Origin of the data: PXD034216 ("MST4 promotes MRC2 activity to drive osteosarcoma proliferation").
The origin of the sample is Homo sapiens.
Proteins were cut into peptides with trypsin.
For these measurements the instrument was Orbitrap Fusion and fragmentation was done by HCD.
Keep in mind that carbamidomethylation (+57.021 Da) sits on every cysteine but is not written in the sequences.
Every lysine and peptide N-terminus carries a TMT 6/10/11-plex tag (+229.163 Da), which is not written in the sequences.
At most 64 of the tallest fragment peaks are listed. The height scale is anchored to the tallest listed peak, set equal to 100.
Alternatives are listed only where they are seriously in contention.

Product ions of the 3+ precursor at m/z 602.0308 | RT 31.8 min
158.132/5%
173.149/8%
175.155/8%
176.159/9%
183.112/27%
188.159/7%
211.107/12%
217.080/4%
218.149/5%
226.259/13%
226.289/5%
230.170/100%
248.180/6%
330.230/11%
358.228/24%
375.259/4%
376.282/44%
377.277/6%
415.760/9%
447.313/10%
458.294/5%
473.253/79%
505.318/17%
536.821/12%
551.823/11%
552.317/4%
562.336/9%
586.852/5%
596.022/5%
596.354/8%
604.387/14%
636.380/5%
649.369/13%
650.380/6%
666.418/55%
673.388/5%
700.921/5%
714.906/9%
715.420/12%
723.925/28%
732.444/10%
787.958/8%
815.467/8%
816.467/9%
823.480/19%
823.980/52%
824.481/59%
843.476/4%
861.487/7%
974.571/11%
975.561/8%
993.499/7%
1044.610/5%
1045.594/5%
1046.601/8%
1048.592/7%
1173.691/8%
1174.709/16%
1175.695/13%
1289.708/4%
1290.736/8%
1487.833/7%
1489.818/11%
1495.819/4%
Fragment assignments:
cleaved tag	230.170
a1	330.230
b1	358.228
b3^2	415.760
b2	473.253
y2	505.318
b5^2	536.821
precursor-18^3	596.022
precursor-17^3	596.354
y3	604.387
b7^2	650.380
y7^2	666.418
b8^2	714.906
y4-17	715.420
y8^2	723.925
y4	732.444
y5-18	843.476
y5	861.487
y6	974.571
Leading candidate: QN(+0.98)KLEQVEK (prob. 99%)
Chemical formula: C71[13C]12H141N16[15N]3O24
Monoisotopic mass: 1803.0710 Da
Precursor error: -0.3 ppm
Explained intensity: 46%
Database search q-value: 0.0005
Taxon: Homo sapiens
Observed mass: 1803.071 Da